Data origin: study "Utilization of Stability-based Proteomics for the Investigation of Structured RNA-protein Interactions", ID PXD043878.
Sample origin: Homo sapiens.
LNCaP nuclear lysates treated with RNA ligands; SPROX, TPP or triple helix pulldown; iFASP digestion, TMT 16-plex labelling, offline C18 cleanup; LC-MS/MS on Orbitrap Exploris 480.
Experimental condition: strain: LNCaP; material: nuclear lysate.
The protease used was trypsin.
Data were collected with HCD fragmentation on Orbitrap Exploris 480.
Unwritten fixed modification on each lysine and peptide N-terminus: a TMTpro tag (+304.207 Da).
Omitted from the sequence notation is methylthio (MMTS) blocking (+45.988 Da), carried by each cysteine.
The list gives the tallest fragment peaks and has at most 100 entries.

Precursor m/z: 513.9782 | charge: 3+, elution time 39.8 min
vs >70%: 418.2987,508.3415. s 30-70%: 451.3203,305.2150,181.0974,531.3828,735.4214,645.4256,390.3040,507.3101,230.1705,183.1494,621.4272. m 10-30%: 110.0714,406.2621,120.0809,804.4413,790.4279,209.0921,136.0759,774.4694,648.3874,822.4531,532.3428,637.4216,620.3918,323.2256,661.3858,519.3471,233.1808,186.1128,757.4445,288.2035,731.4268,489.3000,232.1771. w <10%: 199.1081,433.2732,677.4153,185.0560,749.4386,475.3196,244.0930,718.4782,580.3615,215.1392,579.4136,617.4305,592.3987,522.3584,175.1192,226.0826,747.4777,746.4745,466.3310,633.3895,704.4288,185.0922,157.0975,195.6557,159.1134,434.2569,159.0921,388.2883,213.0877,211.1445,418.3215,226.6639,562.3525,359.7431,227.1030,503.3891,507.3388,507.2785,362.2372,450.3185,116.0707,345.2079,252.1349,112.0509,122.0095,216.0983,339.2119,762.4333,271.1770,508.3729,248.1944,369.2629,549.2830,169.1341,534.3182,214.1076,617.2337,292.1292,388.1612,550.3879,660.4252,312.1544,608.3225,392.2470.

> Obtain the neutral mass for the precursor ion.
1538.913 Da, calculated as (m/z − 1.00728) × 3.

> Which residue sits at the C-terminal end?
Lysine [K].

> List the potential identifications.
TTLDSPLGK
Confidence in the match: 0.99
Also possible: none found

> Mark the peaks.
y2 508.3415 | y1 451.3203 | tag ion 305.2150 | b4 735.4214 | b2 507.3101 | y3 621.4272 | b1 406.2621 | b5-H2O 804.4413 | b5 822.4531 | b3 620.3918 | b2-H2O 489.3000 | y4 718.4782 | a3 592.3987 | y4^2 359.7431

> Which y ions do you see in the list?
y1, y2, y3 and y4.